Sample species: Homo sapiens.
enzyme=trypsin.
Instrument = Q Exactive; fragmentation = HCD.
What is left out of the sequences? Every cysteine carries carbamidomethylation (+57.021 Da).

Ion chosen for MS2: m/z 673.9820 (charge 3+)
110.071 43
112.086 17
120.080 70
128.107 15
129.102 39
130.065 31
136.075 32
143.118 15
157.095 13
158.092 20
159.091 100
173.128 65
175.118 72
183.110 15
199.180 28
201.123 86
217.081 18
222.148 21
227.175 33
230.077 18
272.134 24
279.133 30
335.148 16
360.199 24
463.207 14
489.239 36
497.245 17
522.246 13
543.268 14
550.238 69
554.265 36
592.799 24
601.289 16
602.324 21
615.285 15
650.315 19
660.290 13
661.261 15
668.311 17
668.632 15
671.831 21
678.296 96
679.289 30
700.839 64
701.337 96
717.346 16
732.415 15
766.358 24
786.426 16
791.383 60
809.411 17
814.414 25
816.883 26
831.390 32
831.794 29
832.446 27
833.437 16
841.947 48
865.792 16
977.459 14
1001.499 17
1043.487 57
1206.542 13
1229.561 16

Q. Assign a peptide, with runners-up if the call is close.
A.
* RDPQGFINDWLQSQCR - 99%

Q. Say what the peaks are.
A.
ion	m/z
imm. R-NH3	112.086
imm. F	120.080
y1-NH3	158.092
imm. W	159.091
y1	175.118
int(ND)	230.077
b2	272.134
y2	335.148
y3	463.207
y7++	489.239
b4	497.245
b9++	522.246
y4	550.238
b5	554.265
b10++	615.285
y5-H2O	660.290
p-NH3+++	668.311
b11++	671.831
y5	678.296
b6	701.337
a7	786.426
y6	791.383
b7	814.414
y7	977.459
b9	1043.487
b10	1229.561

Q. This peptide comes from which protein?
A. SWI/SNF-related matrix-associated actin-dependent regulator of chromatin subfamily D member 1 (SMARCD1, Q96GM5), residues 446 to 461.

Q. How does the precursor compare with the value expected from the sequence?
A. Theory gives m/z 673.9866; the error is then -6.9 ppm.

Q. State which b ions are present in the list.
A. b2, b4, b5, b6, b7, b9, b10 and b11.